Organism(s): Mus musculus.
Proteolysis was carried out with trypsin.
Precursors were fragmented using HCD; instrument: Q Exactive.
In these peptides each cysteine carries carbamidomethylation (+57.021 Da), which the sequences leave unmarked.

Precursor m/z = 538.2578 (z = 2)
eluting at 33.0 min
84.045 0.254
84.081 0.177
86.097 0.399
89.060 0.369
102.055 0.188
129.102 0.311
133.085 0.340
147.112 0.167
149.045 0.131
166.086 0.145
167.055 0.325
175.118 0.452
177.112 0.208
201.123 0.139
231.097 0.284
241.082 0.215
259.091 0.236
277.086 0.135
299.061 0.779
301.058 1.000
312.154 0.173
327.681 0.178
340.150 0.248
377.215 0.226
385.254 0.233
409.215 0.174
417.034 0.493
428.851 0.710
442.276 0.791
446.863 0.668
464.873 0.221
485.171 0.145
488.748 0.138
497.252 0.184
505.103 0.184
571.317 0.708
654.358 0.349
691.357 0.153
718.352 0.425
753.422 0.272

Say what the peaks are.
442.276: y4
571.317: y5
175.118: y1
718.352: y6
86.097: imm. L/I
654.358: y6-64
231.097: a2
753.422: y7-64
84.045: imm. E-18
340.150: b3-18
259.091: b2
385.254: y3
377.215: y7-64(2+)
241.082: b2-18
102.055: a1
409.215: y7(2+)

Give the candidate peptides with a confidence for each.
EEVM(ox)EGPLR [high, 99%]

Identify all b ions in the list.
b2.

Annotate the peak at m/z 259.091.
It is b2 at m/z 259.091: the first 2 residues (EE), charge 1+.

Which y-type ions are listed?
y1, y3, y4, y5, y6 and y7.

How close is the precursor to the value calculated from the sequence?
Computed m/z 538.2581, giving -0.5 ppm error.